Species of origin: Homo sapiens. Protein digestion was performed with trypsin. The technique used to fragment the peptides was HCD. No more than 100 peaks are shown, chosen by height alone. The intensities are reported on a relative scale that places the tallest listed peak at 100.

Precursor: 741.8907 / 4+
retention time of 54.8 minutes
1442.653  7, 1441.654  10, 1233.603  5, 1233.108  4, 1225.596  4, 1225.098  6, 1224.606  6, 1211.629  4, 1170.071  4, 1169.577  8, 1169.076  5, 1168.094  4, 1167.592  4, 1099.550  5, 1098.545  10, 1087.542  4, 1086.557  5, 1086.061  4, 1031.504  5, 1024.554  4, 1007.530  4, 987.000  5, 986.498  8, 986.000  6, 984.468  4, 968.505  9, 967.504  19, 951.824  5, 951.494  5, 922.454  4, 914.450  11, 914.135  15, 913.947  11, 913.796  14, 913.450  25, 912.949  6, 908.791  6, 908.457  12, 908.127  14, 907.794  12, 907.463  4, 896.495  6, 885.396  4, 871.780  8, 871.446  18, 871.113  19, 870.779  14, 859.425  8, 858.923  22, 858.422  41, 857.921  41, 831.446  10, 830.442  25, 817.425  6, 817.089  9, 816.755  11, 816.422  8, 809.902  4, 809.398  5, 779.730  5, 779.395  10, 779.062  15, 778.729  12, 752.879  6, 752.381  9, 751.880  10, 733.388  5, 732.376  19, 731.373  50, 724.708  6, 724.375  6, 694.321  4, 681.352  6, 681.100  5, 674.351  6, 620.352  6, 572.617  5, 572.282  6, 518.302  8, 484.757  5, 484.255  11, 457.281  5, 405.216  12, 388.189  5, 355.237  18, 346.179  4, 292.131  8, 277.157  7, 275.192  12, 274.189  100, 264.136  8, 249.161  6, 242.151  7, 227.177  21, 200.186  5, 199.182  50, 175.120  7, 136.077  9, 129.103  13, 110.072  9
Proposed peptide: LLQYLYSLKQPDGSFLMHVGGEVDVR
Assignment confidence: 99%
Not ruled out: none
Matched intensity: 75%; Bonds covered: 17 of 25; Protein: Protein farnesyltransferase subunit beta (FNTB, P49356); Residues: 177-202; Organism: Homo sapiens; Precursor neutral mass: 2963.534 Da; Residues the ladder does not order: S7-L8, K9-Q10, G13-F15, G21-D24
Peak annotations: 110.072 [imm H], 136.077 [imm Y], 175.120 [y1], 199.182 [a2], 200.186 [a2+i], 227.177 [b2], 242.151 [internal LQ], 249.161 [internal YL-28], 264.136 [internal QY-28], 274.189 [y2], 275.192 [y2+i], 277.157 [internal YL], 292.131 [internal QY], 355.237 [b3], 405.216 [internal LQY], 457.281 [internal SLKQ], 484.255 [y9^2], 484.757 [y9^2+i], 518.302 [b4], 572.282 [y16^3], 572.617 [y16^3+i], 674.351 [y6], 724.375 [y20^3], 724.708 [y20^3+i], 731.373 [y7], 732.376 [y7+i], 751.880 [y14^2], 752.381 [y14^2+i], 752.879 [y14^2+2i], 778.729 [y21^3], 779.062 [y21^3+i], 779.395 [y21^3+2i], 779.730 [y21^3+3i], 809.398 [y15^2], 809.902 [y15^2+i], 816.422 [y22^3], 816.755 [y22^3+i], 817.089 [y22^3+2i], 817.425 [y22^3+3i], 830.442 [y8], 831.446 [y8+i], 857.921 [y16^2], 858.422 [y16^2+i], 858.923 [y16^2+2i], 859.425 [y16^2+3i], 870.779 [y23^3], 871.113 [y23^3+i], 871.446 [y23^3+2i], 871.780 [y23^3+3i], 912.949 [y17-18^2], 967.504 [y9], 968.505 [y9+i], 986.000 [y18^2], 986.498 [y18^2+i], 987.000 [y18^2+2i], 1086.061 [y20^2], 1086.557 [y20^2+i], 1098.545 [y10], 1099.550 [y10+i], 1167.592 [y21^2], 1168.094 [y21^2+i], 1211.629 [y11]